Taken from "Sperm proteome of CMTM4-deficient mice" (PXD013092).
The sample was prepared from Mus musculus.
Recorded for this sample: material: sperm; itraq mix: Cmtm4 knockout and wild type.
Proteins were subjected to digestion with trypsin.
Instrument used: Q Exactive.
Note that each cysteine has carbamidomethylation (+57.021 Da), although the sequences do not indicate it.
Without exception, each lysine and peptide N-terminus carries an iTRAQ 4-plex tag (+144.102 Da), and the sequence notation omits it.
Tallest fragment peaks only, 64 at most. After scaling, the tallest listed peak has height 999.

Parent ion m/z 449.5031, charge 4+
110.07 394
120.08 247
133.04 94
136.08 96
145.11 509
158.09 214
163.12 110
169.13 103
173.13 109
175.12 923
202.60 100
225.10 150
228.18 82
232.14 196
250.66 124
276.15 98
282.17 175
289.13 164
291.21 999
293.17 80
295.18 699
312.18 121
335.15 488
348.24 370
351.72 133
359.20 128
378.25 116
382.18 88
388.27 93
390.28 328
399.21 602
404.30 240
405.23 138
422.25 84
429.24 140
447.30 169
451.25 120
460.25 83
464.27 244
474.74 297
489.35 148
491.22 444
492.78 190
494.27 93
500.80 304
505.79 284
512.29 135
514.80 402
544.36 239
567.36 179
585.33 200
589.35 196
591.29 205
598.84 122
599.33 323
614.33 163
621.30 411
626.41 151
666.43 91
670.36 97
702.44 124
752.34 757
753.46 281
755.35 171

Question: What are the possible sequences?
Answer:
- SVETRPLTPASISHR (99%)

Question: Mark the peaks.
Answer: 110.07: Imm-H; 145.11: intact tag; 158.09: y1-NH3; 175.12: y1; 232.14: b1; 312.18: y2; 359.20: b5^2+; 382.18: y3-NH3; 399.21: y3; 460.25: b3; 464.27: b7^2+; 505.79: b8-H2O^2+; 512.29: y4; 514.80: b8^2+; 598.84: b10^2+; 599.33: y5; 670.36: y6